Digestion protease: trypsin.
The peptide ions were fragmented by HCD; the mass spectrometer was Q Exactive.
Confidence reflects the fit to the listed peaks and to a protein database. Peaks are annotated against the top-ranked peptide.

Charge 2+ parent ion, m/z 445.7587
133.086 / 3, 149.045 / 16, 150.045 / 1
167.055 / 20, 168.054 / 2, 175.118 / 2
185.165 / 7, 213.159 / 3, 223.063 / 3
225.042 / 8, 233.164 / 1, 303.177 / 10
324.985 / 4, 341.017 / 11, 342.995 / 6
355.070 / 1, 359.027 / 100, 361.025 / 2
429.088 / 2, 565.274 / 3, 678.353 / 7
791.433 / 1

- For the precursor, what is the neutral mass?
  889.503 Da, where the mass equals 2 times (m/z − 1.00728).

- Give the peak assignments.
  y1 +R = 175.12, y2 +Q = 303.18, y4 +FD = 565.27, y5 +L = 678.35, y6 +L = 791.43, b2 +VL = 213.16, a2 = 185.17

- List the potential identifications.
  {"VLLFDQR": "99%"}

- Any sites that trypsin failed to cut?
  No.

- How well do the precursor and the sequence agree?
  The calculated m/z equals 445.7584; accordingly, the error equals +0.8 ppm.

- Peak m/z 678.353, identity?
  It is y5 at m/z 678.353: the last 5 residues (LFDQR), charge 1+.